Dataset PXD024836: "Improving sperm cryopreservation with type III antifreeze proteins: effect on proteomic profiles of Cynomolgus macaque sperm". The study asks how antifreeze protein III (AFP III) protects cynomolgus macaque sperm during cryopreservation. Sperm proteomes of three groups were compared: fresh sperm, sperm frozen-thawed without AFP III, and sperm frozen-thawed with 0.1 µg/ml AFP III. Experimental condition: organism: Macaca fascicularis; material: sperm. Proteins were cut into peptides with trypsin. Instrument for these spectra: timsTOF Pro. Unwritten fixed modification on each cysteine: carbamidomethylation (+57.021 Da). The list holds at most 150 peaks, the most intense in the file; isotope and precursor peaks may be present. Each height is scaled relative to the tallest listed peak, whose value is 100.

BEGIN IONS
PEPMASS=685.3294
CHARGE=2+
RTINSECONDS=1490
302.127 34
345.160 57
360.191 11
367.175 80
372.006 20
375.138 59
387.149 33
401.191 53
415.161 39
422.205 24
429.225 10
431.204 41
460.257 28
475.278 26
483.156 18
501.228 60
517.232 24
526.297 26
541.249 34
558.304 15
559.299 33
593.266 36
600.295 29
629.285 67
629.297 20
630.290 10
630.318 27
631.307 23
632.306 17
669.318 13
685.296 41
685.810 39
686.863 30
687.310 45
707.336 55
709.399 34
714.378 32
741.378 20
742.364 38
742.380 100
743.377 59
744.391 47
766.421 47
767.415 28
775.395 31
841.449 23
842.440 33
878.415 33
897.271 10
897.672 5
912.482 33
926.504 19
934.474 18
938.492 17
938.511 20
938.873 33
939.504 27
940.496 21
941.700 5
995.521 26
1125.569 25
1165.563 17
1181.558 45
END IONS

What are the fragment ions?
y6 = 742.380 | y3 = 367.175 | y6 M+1 = 743.377 | y9 = 995.521 | y7 = 841.449 | y5 = 629.297 | b8 = 741.378 | y8 = 938.511

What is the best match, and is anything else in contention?
1) STGEGPVIYVHPN | 0.99

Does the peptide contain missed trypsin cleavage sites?
No missed sites.